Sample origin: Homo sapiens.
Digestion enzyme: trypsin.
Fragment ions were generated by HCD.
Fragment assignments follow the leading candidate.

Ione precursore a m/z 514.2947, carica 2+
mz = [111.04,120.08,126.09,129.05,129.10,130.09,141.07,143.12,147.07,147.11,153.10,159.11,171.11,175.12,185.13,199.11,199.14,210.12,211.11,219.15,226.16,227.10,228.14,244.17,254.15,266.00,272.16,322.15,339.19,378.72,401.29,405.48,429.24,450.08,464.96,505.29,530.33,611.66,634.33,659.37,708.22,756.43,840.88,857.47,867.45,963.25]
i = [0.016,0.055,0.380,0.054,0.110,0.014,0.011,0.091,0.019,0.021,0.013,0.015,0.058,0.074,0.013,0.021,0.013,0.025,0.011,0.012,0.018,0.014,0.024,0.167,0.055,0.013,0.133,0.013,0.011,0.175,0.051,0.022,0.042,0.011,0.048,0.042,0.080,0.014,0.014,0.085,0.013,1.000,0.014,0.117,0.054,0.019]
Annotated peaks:
y1 +R	175.12
y3 +LL	401.29
y4 +E	530.33
y5 +E	659.37
y6 +P	756.43
y6²⁺	378.72
y7 +T	857.47
y7²⁺	429.24
b1 +[Acetyl]-K	171.11
b2 +T	272.16
b2-H2O	254.15
a1	143.12
a2	244.17
p-H2O²⁺	505.29
internal-TP	199.11
internal-PE	227.10
Plausible peptides:
1) [Acetyl]-KTPEELLR - 0.99
Theoretical neutral mass: 1026.5710 Da | Precursor mass error: +3.8 ppm | Intensity explained: 67% | Protein match: Charged multivesicular body protein 2a (CHMP2A, O43633) | Observed mass: 1026.575 Da